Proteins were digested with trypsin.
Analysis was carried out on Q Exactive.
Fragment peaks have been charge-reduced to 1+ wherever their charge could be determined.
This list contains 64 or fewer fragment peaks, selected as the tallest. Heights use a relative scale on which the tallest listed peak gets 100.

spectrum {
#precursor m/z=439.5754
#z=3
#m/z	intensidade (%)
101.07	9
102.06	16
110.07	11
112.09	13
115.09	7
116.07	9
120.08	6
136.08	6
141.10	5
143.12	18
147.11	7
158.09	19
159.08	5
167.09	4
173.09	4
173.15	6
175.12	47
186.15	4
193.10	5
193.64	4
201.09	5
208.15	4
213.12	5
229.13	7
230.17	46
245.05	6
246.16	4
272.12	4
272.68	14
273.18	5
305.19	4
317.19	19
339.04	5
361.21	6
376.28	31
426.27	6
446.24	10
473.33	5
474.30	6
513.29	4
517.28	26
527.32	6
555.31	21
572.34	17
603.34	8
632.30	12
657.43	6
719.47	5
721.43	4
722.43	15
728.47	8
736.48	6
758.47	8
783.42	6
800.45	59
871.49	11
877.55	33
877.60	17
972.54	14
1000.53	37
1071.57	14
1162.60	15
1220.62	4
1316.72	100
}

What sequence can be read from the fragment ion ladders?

Precursor m/z 439.5754, charge 3+, neutral mass 1315.704 Da.

The y ions, taken from the C-terminus, build up from water plus a proton (19.018):
y1 175.12: +156.10 = R
y2 246.16: +71.04 = A
y3 317.19: +71.03 = A
y4 446.24: +129.05 = E
y5 517.28: +71.04 = A
y6 632.30: +115.02 = D
Remainder from the last y ion to MH+: 684.41 = residues left unassigned

The b series goes from the N-terminus, and its starting value is a proton (1.007):
b 572.34: +571.33 = possibly R + W, after taking off the terminal +229.16
b 800.45: +228.11 = possibly D + L/I, or E + V, or M + P
b 871.49: +71.04 = A
b 1000.53: +129.04 = E
b 1071.57: +71.04 = A
From: last b ion; to: whole peptide (MH+ - H2O); difference: 227.13 = possibly A + R, or L/I + N, or Q + V

Joining the ladders at b 572.34 and y 632.30: 113.08 = L/I

Result: (571.33 Da)LDAEAAR, incomplete where a mass is shown. L = Leu or Ile.

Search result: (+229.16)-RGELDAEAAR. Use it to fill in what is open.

Gap 571.33 -> (+229.16)-RGE (571.328)
The peptide's calculated mass is 1315.705 Da.

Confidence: almost certain
Explained peaks: 175.12: y1 | 246.16: y2 | 317.19: y3 | 446.24: y4 | 517.28: y5 | 632.30: y6 | 193.64: b1 2+ | 572.34: b3 | 800.45: b5 | 871.49: b6 | 1000.53: b7 | 1071.57: b8 | 158.09: y1-NH3 | 229.13: y2-NH3 | 426.27: b2-NH3 | 555.31: b3-NH3 | 783.42: b5-NH3 | 972.54: a7 | 1316.72: precursor | 272.12: int(AEA) | 102.06: E immonium | 112.09: R-NH3 immonium | 230.17: tag ion